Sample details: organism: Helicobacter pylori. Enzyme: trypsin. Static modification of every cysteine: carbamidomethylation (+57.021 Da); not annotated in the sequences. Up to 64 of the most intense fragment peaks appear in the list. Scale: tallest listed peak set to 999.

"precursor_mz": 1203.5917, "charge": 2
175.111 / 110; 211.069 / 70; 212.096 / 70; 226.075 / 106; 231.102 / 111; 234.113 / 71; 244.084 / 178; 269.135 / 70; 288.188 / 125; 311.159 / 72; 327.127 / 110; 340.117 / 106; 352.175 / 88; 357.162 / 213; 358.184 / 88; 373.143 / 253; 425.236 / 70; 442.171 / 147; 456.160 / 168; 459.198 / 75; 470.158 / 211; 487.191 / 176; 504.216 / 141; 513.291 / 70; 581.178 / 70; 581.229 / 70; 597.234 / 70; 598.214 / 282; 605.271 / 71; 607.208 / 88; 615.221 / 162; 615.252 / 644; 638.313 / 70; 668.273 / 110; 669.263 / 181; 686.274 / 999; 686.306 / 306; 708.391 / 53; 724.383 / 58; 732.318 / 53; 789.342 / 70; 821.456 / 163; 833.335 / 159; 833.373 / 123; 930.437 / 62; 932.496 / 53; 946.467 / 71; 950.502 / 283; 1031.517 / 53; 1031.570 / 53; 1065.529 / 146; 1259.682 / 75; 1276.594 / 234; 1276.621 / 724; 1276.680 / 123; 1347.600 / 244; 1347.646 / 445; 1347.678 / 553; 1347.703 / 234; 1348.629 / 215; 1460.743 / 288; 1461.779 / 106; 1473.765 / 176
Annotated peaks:
459.198 → a4
470.158 → b4-NH3
487.191 → b4
597.234 → b5-H2O
615.252 → b5
668.273 → b6-H2O
669.263 → b6-NH3
732.318 → int PNDELY
821.456 → y6
833.373 → b7
932.496 → y7-H2O
950.502 → y7
1065.529 → y8
1276.621 → y10
1347.646 → y11
1460.743 → y12
Candidates, best first:
  [Gln->pyro-Glu]-QFNNQAFLIAPNDELYEQIR, toss-up
  [Gln->pyro-Glu]-QFNNQAFLIAPNDEIYEQIR, toss-up
The sequence fits with Ile and with Leu.